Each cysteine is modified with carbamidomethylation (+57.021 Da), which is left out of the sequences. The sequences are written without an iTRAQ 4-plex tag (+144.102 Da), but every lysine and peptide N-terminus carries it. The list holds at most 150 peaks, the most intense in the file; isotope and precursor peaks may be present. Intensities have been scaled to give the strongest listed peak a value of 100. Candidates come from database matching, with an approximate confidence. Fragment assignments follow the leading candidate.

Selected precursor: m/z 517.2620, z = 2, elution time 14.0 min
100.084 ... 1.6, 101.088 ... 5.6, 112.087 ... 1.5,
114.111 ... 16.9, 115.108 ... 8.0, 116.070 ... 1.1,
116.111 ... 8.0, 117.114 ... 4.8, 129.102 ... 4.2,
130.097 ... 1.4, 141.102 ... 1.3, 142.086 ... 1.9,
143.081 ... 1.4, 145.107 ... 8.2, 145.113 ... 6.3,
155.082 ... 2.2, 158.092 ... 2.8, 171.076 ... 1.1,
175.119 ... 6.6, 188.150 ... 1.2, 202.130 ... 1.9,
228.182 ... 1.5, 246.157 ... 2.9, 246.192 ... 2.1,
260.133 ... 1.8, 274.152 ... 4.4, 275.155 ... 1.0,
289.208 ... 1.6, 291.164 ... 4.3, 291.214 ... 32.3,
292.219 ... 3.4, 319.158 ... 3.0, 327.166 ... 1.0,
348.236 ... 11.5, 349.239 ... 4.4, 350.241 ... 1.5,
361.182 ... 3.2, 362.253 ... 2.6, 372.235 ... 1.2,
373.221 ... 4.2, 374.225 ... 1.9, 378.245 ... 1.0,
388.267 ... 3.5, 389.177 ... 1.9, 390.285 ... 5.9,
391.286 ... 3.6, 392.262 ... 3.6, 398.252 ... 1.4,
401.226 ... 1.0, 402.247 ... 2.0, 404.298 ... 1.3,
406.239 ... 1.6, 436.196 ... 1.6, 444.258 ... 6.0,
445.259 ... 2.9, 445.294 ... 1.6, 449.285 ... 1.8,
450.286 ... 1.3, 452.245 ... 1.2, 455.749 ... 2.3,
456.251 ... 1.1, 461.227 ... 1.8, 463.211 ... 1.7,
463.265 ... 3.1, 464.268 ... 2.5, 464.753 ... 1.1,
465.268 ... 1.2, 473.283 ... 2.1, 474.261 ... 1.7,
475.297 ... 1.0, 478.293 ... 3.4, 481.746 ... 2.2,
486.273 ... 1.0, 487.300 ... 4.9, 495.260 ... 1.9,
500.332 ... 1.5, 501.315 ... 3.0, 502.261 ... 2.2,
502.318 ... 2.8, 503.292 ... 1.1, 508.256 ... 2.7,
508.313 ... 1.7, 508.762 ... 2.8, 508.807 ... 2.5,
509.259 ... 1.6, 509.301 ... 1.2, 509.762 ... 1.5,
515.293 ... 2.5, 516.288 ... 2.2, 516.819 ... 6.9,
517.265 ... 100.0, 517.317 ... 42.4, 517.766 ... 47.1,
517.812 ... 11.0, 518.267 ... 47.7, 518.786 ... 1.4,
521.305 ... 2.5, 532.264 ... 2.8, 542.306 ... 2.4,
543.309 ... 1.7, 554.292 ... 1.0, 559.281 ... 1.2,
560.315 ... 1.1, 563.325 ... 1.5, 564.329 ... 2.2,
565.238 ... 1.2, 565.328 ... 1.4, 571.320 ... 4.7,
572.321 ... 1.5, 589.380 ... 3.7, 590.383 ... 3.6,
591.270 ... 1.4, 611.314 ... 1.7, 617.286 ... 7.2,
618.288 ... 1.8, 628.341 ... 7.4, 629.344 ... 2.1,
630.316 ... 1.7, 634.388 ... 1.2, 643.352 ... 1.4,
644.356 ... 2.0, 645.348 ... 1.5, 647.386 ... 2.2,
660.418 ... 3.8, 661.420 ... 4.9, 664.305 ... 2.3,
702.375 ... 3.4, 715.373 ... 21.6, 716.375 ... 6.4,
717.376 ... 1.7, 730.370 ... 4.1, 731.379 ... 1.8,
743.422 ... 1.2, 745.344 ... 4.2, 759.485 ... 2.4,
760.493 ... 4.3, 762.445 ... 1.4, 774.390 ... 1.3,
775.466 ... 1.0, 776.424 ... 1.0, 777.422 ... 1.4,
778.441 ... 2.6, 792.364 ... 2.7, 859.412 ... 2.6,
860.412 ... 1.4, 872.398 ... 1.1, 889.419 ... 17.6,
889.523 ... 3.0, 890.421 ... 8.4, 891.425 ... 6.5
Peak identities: y1 = 175.119, y4 = 532.264, y5 = 645.348, y6 = 774.390, b1 = 260.133, b2 = 389.177, b3 = 502.261, b4 = 617.286, b5 = 730.370, b6 = 859.412, y1-17 = 158.092, y5-17 = 628.341, a2 = 361.182, a3 = 474.261, a5 = 702.375, parent-18(2+) = 508.256, parent-17(2+) = 508.762, parent(2+) = 517.265, imm R-17 = 112.087, intact tag = 145.107, reporter ion = 114.111, reporter ion = 115.108, reporter ion = 116.111, reporter ion = 117.114, parent-17(2+) 13C = 509.259, parent-17(2+) 13C2 = 509.762, parent(2+) 13C = 517.766, parent(2+) 13C2 = 518.267, b4 13C = 618.288, y5-17 13C = 629.344, b5 13C = 731.379, b6 13C = 860.412
Best match: DELDLER
Probability correct: 90%
Mods: only the fixed ones | Molecular formula: C40[13C]3H72N11[15N]O17 | Share of listed intensity explained: 43% | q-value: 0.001 | From protein: Acyl-coenzyme A thioesterase 6 (ACOT6, Q3I5F7) | Residues whose order the peaks leave open: none

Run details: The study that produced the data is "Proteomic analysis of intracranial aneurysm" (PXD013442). Sample source (organism): Homo sapiens. Recorded for this sample: material: brain vessel tissue; groups in itraq mix: control and three intracranial aneurysm subgroups (pooled). Proteolysis was carried out with trypsin. Note that the data were acquired on LTQ Orbitrap with HCD fragmentation.